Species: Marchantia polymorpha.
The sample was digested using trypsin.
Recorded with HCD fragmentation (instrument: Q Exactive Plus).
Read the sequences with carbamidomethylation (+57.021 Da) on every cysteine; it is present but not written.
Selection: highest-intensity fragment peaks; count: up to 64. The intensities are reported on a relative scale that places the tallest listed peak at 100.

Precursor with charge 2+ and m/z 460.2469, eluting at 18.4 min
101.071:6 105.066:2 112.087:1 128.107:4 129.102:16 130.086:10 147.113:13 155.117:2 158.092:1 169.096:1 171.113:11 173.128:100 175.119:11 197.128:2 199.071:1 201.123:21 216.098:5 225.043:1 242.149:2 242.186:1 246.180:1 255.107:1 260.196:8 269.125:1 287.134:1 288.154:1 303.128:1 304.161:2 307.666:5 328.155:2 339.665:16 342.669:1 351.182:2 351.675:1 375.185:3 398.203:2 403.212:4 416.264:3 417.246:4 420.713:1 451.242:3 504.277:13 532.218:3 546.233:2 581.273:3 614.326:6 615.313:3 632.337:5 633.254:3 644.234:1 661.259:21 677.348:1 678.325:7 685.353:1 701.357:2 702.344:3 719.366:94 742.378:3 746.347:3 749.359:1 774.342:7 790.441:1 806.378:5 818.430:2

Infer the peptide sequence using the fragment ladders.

From precursor m/z 460.2469 and charge 2+, the neutral mass comes to 918.479 Da.

y ladder, read from the C-terminal end, beginning with water plus a proton (19.018):
y1 175.119: +156.101 = R
y2 304.161: +129.042 = E
y3 417.246: +113.085 = L/I
y4 504.277: +87.031 = S
y5 632.337: +128.060 = Q
y6 719.366: +87.029 = S
y7 818.430: +99.064 = V
Intact peptide (MH+) less the final y ion: 101.06 = T

The b series is read from the N-terminus and starts from a proton (1.007):
b2 201.123: +200.116 = possibly L/I + S, or T + V (order not shown)
b3 288.154: +87.031 = S

The matched sequence, TVSQSIER, has a theoretical mass of 918.477 Da. The mass differences alone cannot distinguish L from I.

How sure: 0.99
Ions assigned: y_1 = 175.119, y_2 = 304.161, y_3 = 417.246, y_4 = 504.277, y_5 = 632.337, y_6 = 719.366, y_7 = 818.430, b_2 = 201.123, b_3 = 288.154, y_1-NH3 = 158.092, y_2-NH3 = 287.134, y_5-H2O = 614.326, y_5-NH3 = 615.313, y_5-H2O^2 = 307.666, y_6-H2O = 701.357, y_6-NH3 = 702.344, y_6-H2O^2 = 351.182, y_6-NH3^2 = 351.675, b_4-H2O = 398.203, a_2 = 173.128, precursor-H2O^2 = 451.242, internal-SQ = 216.098, internal-SQS = 303.128, immonium Q = 101.071, immonium R-NH3 = 112.087
Probably co-isolated: IGAPAM[+15.9949]TSR, charge 2, m/z 460.24; its peaks: b_2 = 171.113, b_3 = 242.149, y_5 = 581.273, y_6 = 678.325, y_7 = 749.359, y_8 = 806.378